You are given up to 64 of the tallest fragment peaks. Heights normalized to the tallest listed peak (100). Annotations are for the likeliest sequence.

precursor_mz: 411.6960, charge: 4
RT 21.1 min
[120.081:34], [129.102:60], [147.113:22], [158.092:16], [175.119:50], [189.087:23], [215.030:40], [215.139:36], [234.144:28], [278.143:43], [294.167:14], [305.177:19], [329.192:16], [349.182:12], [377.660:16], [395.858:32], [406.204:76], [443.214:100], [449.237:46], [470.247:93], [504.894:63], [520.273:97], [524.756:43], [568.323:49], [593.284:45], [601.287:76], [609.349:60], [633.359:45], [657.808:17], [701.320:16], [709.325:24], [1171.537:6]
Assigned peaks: 175.119 -> y1 +R, 349.182 -> y3 +SS, 406.204 -> y4 +G, 524.756 -> y9^2+, 593.284 -> y10^2+ +H, 395.858 -> y10^3+, 657.808 -> y11^2+ +E, 701.320 -> y12^2+ +S, 158.092 -> y1-NH3, 215.139 -> a2
Candidates, best first:
- LESEHERDLEGSSR (0.99)
Molecular formula: C65H106N22O28
Calculated mass: 1642.7547 Da
Error: +0.1 ppm
Bond coverage: 7 of 13
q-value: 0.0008

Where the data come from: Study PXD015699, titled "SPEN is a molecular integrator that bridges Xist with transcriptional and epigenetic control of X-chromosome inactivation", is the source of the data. Origin (species): Mus musculus. Sample conditions: material: nuclear extract; extract: GFP-trap immunoprecipitate. Cleavage enzyme: trypsin. Spectra were recorded on Q Exactive HF-X using HCD fragmentation.